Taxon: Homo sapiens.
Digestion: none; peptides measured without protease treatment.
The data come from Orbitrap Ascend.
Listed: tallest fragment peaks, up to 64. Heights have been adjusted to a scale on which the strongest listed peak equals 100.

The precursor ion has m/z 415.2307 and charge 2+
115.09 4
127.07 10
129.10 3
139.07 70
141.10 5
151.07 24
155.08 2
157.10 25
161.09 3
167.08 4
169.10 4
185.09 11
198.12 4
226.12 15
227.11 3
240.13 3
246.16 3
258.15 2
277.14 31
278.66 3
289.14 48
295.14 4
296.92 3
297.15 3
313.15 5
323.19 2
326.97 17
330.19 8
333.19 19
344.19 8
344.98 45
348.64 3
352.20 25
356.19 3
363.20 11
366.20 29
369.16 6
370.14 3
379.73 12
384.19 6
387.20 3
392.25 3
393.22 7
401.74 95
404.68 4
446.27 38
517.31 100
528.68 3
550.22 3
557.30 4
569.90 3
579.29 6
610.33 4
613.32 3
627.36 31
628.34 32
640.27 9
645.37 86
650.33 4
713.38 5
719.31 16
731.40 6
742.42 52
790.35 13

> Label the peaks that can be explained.
y2 = 246.16, y3 = 333.19, y4 = 446.27, y5 = 517.31, y6 = 645.37, y6^2+ = 323.19, y7 = 742.42, b2 = 185.09, b3 = 313.15, b4 = 384.19, y6-H2O = 627.36, y6-NH3 = 628.34, y7-NH3^2+ = 363.20, b2-H2O = 167.08, b3-H2O = 295.14, a2 = 157.10, a4 = 356.19, int(PQ-CO) = 198.12, int(PQ) = 226.12, int(PQA) = 297.15

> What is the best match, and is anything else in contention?
SPQAISRA (confidence 99%)

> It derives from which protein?
Protein ELYS (AHCTF1, Q8WYP5), residues 1160 to 1167.

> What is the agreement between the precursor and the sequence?
Theoretical m/z = 415.2300, thus error = +1.8 ppm.

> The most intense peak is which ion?
The m/z 517.31 peak is y5, meaning the last 5 residues (AISRA), charge 1+.

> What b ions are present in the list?
b2, b3 and b4.